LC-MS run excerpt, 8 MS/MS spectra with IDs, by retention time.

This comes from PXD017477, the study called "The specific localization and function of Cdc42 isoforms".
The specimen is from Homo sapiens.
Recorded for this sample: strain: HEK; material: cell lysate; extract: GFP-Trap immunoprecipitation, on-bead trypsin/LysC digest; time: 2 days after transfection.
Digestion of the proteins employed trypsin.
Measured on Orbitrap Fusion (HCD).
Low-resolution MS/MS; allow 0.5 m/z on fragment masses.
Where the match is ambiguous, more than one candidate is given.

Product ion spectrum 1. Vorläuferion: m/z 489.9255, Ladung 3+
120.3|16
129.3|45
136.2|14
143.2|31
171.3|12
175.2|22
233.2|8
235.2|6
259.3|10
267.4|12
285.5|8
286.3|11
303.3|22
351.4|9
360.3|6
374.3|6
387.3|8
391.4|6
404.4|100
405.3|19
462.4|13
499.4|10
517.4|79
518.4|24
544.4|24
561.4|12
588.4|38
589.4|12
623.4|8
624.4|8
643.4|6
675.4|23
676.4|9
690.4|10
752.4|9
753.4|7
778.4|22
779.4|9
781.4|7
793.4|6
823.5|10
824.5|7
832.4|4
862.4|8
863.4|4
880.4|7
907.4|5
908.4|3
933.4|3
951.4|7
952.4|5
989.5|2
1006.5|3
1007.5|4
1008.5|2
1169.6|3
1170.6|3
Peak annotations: {"y1 +R": 175.2, "y2 +Q": 303.3, "y3 +T": 404.4, "y4 +L": 517.4, "y4 2+": 259.3, "y5 +A": 588.4, "y6 +S": 675.4, "y7 +C": 778.4, "y8 +E": 907.4, "y9 +V": 1006.5, "y10 +Y": 1169.6, "b2 +AV": 171.3, "b4 +KY": 462.4, "b5 +V": 561.4, "b6 +E": 690.4, "b7 +C": 793.4, "b8 +S": 880.4, "b9 +A": 951.4, "y3-NH3": 387.3, "y4-H2O": 499.4, "y9-NH3": 989.5, "b5-NH3": 544.4, "b8-H2O": 862.4, "b9-H2O": 933.4, "a2": 143.2, "imm. Y": 136.2, "y3 isotope": 405.3, "y4 isotope": 518.4, "y5 isotope": 589.4, "y6 isotope": 676.4, "y7 isotope": 779.4, "b8-H2O isotope": 863.4, "y8 isotope": 908.4, "b9 isotope": 952.4}
Candidates:
  AVKYVECSALTQR (90%)

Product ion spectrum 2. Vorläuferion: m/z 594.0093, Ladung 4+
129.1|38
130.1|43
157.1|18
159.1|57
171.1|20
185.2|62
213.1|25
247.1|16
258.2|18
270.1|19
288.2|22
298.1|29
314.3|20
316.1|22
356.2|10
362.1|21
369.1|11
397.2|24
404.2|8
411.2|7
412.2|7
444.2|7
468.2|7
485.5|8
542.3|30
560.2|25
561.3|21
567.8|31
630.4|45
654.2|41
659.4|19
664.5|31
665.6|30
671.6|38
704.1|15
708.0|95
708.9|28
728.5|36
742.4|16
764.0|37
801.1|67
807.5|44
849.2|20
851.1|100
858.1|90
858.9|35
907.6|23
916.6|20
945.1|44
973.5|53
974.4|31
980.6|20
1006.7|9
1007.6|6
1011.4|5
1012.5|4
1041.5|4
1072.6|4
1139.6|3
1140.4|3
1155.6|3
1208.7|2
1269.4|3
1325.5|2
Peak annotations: {"y3 +KEK": 404.2, "y10 2+": 664.5, "y11 2+ +S": 708.0, "y12 2+ +W": 801.1, "y13 2+ +N": 858.1, "y14 2+ +V": 907.6, "y16 2+ +PT": 1006.7, "y16 3+": 671.6, "b2 +MD": 247.1, "b3 +D": 362.1, "b5 +PT": 560.2, "b6 +V": 659.4, "y1-H2O": 129.1, "y2-H2O": 258.2, "b5-H2O": 542.3, "imm. W": 159.1}
Candidates:
  MDDPTVNWSNERYEECKEK (90%)

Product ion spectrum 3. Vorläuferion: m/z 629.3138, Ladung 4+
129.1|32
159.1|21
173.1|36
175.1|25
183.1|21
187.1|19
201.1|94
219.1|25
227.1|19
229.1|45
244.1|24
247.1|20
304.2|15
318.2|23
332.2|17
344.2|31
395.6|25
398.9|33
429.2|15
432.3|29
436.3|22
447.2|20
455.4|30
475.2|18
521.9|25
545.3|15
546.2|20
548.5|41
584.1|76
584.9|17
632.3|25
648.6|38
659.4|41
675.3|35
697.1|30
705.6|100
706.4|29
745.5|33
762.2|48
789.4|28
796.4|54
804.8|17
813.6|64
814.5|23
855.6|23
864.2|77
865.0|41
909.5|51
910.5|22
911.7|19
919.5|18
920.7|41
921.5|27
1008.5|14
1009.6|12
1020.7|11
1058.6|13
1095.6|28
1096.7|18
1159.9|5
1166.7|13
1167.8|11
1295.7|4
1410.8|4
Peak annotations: {"y1 +R": 175.1, "y2 +E": 304.2, "y3 +K": 432.3, "y4 +L": 545.3, "y5 +N": 659.4, "y6 +H": 796.4, "y6 2+": 398.9, "y7 +L": 909.5, "y7 2+": 455.4, "y8 +V": 1008.5, "y9 +S": 1095.6, "y9 2+": 548.5, "y10 +A": 1166.7, "y10 2+": 584.1, "y11 +E": 1295.7, "y11 2+": 648.6, "y12 2+ +N": 705.6, "y13 2+ +L": 762.2, "y14 2+ +C": 813.6, "y15 2+ +T": 864.2, "y16 2+ +L": 920.7, "y18 2+ +AE": 1020.7, "b2 +VE": 229.1, "b3 +D": 344.2, "b4 +M": 475.2, "b5 +A": 546.2, "b6 +E": 675.3, "b17-H2O 2+": 919.5, "a2": 201.1, "a4": 447.2, "y7 isotope": 910.5, "y9 isotope": 1096.7, "y10 isotope": 1167.8}
Candidates:
  VEDMAELTCLNEASVLHNLKER (90%)

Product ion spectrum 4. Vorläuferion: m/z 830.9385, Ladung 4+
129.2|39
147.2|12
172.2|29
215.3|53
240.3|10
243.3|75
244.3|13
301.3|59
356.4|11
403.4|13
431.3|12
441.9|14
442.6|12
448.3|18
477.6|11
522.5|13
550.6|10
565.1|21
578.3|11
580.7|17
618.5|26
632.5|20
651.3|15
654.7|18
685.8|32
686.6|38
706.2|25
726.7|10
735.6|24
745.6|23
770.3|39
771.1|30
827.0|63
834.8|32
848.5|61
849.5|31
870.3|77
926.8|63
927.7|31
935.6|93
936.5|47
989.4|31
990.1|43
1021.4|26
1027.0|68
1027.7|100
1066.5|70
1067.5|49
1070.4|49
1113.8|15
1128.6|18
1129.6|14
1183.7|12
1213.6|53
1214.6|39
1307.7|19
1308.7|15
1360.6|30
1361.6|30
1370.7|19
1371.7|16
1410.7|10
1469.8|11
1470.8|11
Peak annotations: {"y1 +K": 147.2, "y6": 632.5, "y7 +L": 745.6, "y8 2+ +H": 441.9, "y12": 1307.7, "y12 2+": 654.7, "y13 +C": 1410.7, "y13 2+": 706.2, "y15 2+ +EK": 834.8, "y16 2+ +A": 870.3, "y16 3+": 580.7, "y17 2+ +L": 926.8, "y18 3+ +V": 651.3, "y28 3+": 989.4, "y29 3+ +L": 1027.0, "b3 +LEL": 356.4, "b11": 1128.6, "b11 2+": 565.1, "b13 +LE": 1370.7, "b13 2+": 685.8, "b14 +V": 1469.8, "b14 2+": 735.6, "b26 3+": 935.6, "y1-H2O": 129.2, "a2": 215.3, "b2 or y2-H2O": 243.3, "b11 isotope": 1129.6, "y12 isotope": 1308.7, "b13 isotope": 1371.7, "b14 isotope": 1470.8}
Candidates:
  LELSDNRVSGGLEVLAEKCPNLTHLNLSGNK (90%)

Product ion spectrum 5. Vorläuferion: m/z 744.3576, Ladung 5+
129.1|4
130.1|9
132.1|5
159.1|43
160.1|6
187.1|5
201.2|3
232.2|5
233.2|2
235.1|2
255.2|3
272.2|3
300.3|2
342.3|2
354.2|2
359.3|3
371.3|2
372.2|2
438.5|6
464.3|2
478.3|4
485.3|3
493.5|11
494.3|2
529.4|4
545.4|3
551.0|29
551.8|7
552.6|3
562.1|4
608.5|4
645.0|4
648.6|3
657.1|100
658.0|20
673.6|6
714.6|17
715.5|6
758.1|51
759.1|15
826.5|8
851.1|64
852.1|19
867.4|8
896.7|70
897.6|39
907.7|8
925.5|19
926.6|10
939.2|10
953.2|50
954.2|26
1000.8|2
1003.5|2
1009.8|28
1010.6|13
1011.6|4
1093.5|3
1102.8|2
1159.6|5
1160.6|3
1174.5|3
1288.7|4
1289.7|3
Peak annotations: {"y3 +SPR": 359.3, "y5 +GI": 529.4, "y9 2+": 493.5, "y10 2+ +D": 551.0, "y11 2+ +D": 608.5, "y12 2+ +P": 657.1, "y13 2+ +D": 714.6, "y14 2+ +S": 758.1, "y15 2+ +W": 851.1, "b3 +ALD": 300.3, "b7": 826.5, "b8 +V": 925.5, "b10 +PH": 1159.6, "b11 +E": 1288.7, "b11 2+": 645.0, "b16 2+": 896.7, "b17 2+ +L": 953.2, "b18 2+ +L": 1009.8, "y2-NH3": 255.2, "imm. W": 159.1, "b8 isotope": 926.6, "b10 isotope": 1160.6, "b11 isotope": 1289.7}
Candidates:
  ALDRLQEVPHEGPMCDLLWSDPDDRGGWGISPR (90%)

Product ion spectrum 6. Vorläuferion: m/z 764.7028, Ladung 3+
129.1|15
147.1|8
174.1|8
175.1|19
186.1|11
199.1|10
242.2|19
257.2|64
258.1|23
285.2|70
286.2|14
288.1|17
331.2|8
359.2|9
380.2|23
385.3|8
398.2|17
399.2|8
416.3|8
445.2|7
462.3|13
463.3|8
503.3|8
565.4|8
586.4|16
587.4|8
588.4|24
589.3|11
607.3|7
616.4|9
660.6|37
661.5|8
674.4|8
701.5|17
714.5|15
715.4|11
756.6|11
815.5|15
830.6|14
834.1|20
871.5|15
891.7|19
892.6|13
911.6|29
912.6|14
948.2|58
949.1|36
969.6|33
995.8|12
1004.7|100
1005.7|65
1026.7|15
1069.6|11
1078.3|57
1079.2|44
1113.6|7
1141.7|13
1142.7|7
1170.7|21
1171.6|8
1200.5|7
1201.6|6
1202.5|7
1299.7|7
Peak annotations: {"y1 +R": 175.1, "y2 +R": 331.2, "y3 +M": 462.3, "y10 2+": 660.6, "y13 2+ +ECD": 834.1, "y14 2+ +D": 891.7, "y15 2+ +L": 948.2, "y16 2+ +I": 1004.7, "y17 2+ +F": 1078.3, "b2 +HF": 285.2, "b3 +I": 398.2, "y3-NH3": 445.2, "b3-H2O": 380.2, "a2": 257.2}
Candidates:
  HFILDECDKMLEQLDMRR (90%)

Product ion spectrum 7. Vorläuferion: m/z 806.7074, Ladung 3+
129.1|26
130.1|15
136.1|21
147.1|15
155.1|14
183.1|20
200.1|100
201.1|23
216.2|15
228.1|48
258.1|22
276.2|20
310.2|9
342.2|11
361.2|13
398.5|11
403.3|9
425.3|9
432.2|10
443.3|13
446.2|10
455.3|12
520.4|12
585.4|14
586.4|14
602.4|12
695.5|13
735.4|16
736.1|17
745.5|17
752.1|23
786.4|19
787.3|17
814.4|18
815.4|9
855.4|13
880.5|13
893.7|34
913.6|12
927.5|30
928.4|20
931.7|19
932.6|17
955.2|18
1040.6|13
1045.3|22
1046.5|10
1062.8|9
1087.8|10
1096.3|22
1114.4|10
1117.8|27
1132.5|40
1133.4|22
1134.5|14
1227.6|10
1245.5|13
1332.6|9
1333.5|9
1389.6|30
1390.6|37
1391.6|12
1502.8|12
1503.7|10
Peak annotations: {"y1 +K": 147.1, "y2 +E": 276.2, "y6": 786.4, "y9 +GAM": 1045.3, "y10 +S": 1132.5, "y11 +I": 1245.5, "y12 +S": 1332.6, "y13 +G": 1389.6, "y13 2+": 695.5, "y14 +I": 1502.8, "y14 2+": 752.1, "y16 2+ +WA": 880.5, "y20 2+": 1096.3, "b2 +NL": 228.1, "b3 +N": 342.2, "b4 +T": 443.3, "y1-H2O": 129.1, "y10-H2O": 1114.4, "y11-H2O": 1227.6, "b4-H2O": 425.3, "a2": 200.1, "y9 isotope": 1046.5, "y10 isotope": 1133.4, "y12 isotope": 1333.5, "y14 isotope": 1503.7}
Candidates:
  NLNTLCWAIGSISGAMHEEDEK (90%)

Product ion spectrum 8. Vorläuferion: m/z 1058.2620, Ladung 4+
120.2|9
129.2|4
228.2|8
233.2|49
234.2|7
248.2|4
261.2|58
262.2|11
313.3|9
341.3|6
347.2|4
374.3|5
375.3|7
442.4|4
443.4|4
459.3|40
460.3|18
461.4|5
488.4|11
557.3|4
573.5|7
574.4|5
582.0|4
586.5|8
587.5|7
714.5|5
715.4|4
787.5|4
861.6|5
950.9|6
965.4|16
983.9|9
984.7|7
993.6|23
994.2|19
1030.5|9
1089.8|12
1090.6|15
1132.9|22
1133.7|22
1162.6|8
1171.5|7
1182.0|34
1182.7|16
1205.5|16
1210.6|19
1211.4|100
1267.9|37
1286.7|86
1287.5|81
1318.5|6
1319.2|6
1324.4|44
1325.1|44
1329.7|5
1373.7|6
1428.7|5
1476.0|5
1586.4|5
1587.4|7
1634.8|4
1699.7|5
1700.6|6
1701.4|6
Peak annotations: {"y2 +TK": 248.2, "y4 +PN": 459.3, "y7 +MRD": 861.6, "y10 +CVV": 1162.6, "y10 2+": 582.0, "y25 3+": 983.9, "y28 3+ +TTD": 1089.8, "y29 3+ +E": 1132.9, "y30 3+ +F": 1182.0, "y31 3+ +S": 1210.6, "y34 3+ +GGL": 1286.7, "y35 3+ +I": 1324.4, "b2 +LF": 261.2, "b3 +I": 374.3, "b5 +GG": 488.4, "b28 2+": 1586.4, "y1-H2O": 129.2, "y4-NH3": 442.4, "y5-NH3": 557.3, "a2": 233.2, "a6": 573.5, "imm. F": 120.2}
Candidates:
  LFIGGLSFETTDESLRSHFEQWGTLTDCVVMRDPNTK (90%)